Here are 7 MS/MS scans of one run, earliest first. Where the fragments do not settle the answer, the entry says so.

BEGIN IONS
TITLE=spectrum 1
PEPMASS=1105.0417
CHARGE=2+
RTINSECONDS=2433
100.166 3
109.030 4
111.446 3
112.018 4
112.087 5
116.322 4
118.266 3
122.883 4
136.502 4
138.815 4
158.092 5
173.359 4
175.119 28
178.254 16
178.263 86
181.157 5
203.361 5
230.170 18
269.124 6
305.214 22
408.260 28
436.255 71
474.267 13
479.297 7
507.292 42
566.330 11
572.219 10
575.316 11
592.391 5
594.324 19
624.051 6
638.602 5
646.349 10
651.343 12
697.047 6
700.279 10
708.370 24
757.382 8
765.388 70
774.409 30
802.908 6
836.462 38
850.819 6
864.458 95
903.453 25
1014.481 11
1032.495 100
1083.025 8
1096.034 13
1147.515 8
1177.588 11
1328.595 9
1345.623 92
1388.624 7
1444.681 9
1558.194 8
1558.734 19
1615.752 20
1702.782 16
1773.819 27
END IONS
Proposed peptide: [TMTpro]-MASGGGVPTDEEQATGLER 0.99
Cleavage: one end was not made by the enzyme | Residues whose order the peaks leave open: P8-T9, G16-E18
Fragment assignments: 112.087 is immonium R-NH3, 158.092 is y1-NH3, 175.119 is y1, 305.214 is cleaved tag, 408.260 is a1, 436.255 is b1, 474.267 is y4, 479.297 is a2, 507.292 is b2, 566.330 is a3, 572.219 is internal PTDEE, 575.316 is y5, 594.324 is b3, 646.349 is y6, 651.343 is b4, 700.279 is internal PTDEEQ, 708.370 is b5, 757.382 is y7-NH3, 765.388 is b6, 774.409 is y7, 836.462 is a7, 864.458 is b7, 903.453 is y8, 1014.481 is y9-H2O, 1032.495 is y9, 1096.034 is prec-H2O 2+, 1147.515 is y10, 1177.588 is b10, 1328.595 is y12-NH3, 1345.623 is y12, 1444.681 is y13, 1558.734 is y15, 1615.752 is y16, 1702.782 is y17, 1773.819 is y18

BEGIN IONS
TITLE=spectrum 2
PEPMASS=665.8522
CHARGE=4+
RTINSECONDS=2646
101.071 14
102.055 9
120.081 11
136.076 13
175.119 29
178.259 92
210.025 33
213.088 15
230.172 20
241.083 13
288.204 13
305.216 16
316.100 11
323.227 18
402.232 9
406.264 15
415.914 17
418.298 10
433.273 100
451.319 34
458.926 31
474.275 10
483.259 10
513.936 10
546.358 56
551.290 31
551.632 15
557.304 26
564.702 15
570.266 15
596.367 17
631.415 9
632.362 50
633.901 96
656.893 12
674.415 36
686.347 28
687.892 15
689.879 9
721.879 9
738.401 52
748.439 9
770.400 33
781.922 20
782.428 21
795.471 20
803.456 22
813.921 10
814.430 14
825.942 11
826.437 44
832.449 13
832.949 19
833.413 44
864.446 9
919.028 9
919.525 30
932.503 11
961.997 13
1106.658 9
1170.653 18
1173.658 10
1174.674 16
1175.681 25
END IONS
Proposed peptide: [TMTpro]-QLQEETSPDGIM[Oxidation]TEALPPARR with an M+1 precursor 0.95
From protein: NADH dehydrogenase [ubiquinone] 1 beta subcomplex subunit 9 (Ndufb9, Q9CQJ8) | Protein's organism: Mus musculus | Residues whose order the peaks leave open: D9-L16, P17-R20
Fragment assignments: 101.071 is immonium Q, 102.055 is immonium E, 175.119 is y1, 305.216 is cleaved tag, 433.273 is b1, 513.936 is y14 3+, 546.358 is b2, 596.367 is y5, 674.415 is b3, 689.879 is y13-CH4SO 2+, 721.879 is y13 2+, 738.401 is y14-CH4SO 2+, 770.400 is y14 2+, 781.922 is y15-CH4SO 2+, 782.428 is y15-CH4SO 2+ isotope, 803.456 is b4, 813.921 is y15 2+, 814.430 is y15 2+ isotope, 864.446 is y16 2+, 932.503 is b5

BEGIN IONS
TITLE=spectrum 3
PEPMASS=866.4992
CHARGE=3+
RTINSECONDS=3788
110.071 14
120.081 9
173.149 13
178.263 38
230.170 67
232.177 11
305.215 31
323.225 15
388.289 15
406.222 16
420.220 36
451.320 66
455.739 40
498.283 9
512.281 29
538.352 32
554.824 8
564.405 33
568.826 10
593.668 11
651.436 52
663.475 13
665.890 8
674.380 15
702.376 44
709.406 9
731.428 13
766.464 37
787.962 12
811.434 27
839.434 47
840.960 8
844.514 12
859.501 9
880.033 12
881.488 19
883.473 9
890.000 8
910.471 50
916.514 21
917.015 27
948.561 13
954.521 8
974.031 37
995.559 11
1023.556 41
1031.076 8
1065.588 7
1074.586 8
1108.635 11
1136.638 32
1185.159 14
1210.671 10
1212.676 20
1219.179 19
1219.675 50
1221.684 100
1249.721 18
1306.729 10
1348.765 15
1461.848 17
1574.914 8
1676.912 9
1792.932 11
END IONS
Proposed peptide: unknown

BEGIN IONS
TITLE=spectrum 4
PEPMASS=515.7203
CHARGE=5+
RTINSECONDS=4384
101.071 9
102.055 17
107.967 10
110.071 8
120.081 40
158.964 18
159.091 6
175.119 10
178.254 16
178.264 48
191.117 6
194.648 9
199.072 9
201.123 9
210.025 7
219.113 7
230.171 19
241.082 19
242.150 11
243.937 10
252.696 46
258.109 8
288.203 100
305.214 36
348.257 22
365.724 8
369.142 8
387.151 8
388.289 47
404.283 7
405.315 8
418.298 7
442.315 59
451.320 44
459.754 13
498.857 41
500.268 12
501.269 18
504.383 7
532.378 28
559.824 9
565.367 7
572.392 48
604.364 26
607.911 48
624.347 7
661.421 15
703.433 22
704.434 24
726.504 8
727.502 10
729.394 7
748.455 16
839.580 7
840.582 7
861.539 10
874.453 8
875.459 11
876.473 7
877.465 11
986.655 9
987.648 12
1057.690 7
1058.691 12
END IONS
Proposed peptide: K[TMTpro]VESLQEEIAFLK[TMTpro]K[TMTpro] 0.99
From protein: Vimentin (Vim, P20152) | Protein's organism: Mus musculus | Residues whose order the peaks leave open: K1-V2, Q6-E7
Fragment assignments: 101.071 is immonium Q, 102.055 is immonium E, 120.081 is immonium F, 305.214 is cleaved tag, 365.724 is b4-H2O 2+, 369.142 is internal QEE-H2O, 387.151 is internal QEE, 405.315 is a1, 442.315 is y2 2+, 451.320 is y1, 498.857 is y3 2+, 504.383 is a2, 532.378 is b2, 559.824 is b7 2+, 572.392 is y4 2+, 607.911 is y5 2+, 624.347 is b8 2+, 661.421 is b3, 748.455 is b4, 861.539 is b5

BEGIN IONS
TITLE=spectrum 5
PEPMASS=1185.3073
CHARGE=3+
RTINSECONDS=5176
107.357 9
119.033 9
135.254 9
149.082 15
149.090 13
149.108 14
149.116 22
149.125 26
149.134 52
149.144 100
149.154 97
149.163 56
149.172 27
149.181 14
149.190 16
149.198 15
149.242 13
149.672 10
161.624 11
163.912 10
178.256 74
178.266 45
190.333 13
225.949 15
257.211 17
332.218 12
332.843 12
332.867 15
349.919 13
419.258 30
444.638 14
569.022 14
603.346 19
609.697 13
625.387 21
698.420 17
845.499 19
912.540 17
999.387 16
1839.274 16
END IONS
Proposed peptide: [TMTpro]-NPSLPSK[TMTpro]LDPFESSDPFSSSSISSK[TMTpro] with an M+1 precursor 0.60
Fragment assignments: 419.258 is b1, 603.346 is b3, 625.387 is y3, 698.420 is b4-H2O, 912.540 is y6

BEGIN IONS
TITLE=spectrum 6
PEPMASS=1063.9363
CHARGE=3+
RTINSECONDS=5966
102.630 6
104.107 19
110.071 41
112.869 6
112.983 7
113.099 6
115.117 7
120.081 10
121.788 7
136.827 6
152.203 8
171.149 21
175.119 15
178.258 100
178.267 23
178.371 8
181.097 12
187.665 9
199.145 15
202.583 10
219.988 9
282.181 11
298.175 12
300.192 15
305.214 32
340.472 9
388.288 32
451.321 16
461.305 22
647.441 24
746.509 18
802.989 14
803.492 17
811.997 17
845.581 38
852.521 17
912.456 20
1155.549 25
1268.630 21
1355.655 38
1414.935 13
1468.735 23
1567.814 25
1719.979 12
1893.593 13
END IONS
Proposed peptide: VVTLK[TMTpro]PTVLEHTVISLNEGEQYLFR 0.90
From protein: Titin (Ttn, A2ASS6) | Protein's organism: Mus musculus | Residues whose order the peaks leave open: L4-K5, P6-T12, N17-E18, G19-F24
Fragment assignments: 110.071 is immonium H, 120.081 is immonium F, 171.149 is a2, 175.119 is y1, 199.145 is b2, 282.181 is b3-H2O, 298.175 is internal PTV, 300.192 is b3, 305.214 is cleaved tag, 647.441 is internal TLK[TMTpro], 746.509 is internal VTLK[TMTpro], 802.989 is b12-H2O 2+, 803.492 is b12-NH3 2+, 811.997 is b12 2+, 845.581 is b5, 852.521 is b13-H2O 2+, 912.456 is y7, 1155.549 is y9, 1268.630 is y10, 1355.655 is y11, 1468.735 is y12, 1567.814 is y13

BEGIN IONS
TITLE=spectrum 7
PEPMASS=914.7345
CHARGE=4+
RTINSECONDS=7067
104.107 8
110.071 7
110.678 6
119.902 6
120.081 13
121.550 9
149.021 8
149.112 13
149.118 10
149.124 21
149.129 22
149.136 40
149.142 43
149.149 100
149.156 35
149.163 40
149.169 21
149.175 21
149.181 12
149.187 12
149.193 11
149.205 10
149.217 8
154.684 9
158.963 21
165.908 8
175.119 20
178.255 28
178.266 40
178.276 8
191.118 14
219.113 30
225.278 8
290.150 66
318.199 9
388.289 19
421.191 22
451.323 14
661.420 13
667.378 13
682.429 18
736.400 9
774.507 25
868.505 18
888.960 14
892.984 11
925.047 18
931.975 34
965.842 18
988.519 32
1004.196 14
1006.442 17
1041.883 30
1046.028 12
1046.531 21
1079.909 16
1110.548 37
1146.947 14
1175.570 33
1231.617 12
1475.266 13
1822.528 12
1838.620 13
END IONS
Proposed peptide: AFAMIIDK[TMTpro]LEEDISSSMTNSTAASRPPVTLR 0.90
From protein: Poly(rC)-binding protein 2 (Pcbp2, Q61990) | Protein's organism: Mus musculus | Residues whose order the peaks leave open: A1-F2, I5-K8, L9-E10, S14-R25, P26-L30
Fragment assignments: 120.081 is immonium F, 175.119 is y1, 191.118 is a2, 219.113 is b2, 290.150 is b3, 421.191 is b4, 661.420 is internal IDK[TMTpro], 682.429 is y6, 774.507 is internal IIDK[TMTpro], 931.975 is y18 2+, 988.519 is y19 2+, 1046.028 is y20 2+, 1046.531 is y20 2+ isotope, 1110.548 is y21 2+, 1231.617 is y23 2+

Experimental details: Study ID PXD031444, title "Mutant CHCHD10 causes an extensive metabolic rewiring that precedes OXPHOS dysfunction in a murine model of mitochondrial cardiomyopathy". Organism(s): Mus musculus. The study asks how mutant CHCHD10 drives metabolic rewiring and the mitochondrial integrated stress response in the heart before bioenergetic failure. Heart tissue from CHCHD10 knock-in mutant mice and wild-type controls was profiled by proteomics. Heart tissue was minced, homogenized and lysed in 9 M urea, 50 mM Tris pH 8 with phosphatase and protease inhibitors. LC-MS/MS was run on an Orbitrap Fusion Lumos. The sample: material: heart. The protease here was trypsin. Mass spectrometer Orbitrap Fusion Lumos, fragmentation HCD.